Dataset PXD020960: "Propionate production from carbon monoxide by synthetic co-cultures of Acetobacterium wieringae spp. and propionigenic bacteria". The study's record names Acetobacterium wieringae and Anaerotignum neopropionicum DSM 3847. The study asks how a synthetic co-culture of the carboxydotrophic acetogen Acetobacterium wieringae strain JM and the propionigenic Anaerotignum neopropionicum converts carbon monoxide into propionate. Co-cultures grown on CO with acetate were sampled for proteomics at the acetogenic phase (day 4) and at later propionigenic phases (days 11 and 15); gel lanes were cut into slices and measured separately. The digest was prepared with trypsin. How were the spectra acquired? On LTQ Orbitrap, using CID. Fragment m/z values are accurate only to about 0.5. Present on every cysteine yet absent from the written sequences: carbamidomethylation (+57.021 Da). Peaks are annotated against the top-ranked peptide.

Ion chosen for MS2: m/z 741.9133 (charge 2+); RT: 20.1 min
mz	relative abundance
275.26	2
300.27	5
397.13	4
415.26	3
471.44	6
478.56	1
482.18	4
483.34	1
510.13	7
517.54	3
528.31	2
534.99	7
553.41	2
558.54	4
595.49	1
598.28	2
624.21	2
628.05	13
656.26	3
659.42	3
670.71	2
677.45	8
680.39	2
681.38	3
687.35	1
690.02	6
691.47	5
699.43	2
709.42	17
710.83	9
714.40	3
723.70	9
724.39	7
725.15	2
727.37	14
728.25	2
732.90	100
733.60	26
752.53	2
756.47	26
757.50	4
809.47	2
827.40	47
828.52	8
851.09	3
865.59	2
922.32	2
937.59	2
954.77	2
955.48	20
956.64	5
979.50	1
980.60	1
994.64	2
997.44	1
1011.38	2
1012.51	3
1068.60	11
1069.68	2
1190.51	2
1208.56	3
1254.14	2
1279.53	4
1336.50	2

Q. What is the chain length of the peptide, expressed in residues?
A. Peptide length = 15 residues.

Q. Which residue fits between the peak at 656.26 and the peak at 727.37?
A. The spacing comes out at 71.11. That corresponds to alanine (A), residue mass 71.04.

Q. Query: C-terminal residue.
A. Residue: lysine (K).

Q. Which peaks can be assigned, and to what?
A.
275.26	y3
397.13	b4-H2O
415.26	b4
471.44	y5
510.13	b5-H2O
534.99	y11++
628.05	y13++
656.26	b6
659.42	y7
677.45	y14++
699.43	a7
709.42	b7-H2O
727.37	b7
728.25	b7 iso1
732.90	precursor-H2O++
733.60	precursor-NH3++
756.47	y8
757.50	y8 iso1
809.47	y9-H2O
827.40	y9
828.52	y9 iso1
937.59	y10-H2O
955.48	y10
956.64	y10 iso1
1012.51	b10
1068.60	y11
1069.68	y11 iso1
1208.56	b12
1279.53	b13

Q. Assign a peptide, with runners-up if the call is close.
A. EVGELKAPTSPVAGK
Probability: 99%

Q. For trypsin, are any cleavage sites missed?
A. Uncut after K6; total 1.

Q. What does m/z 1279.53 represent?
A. The peak at m/z 1279.53 is assigned to b13, which represents the first 13 residues (EVGELKAPTSPVA), charge 1+.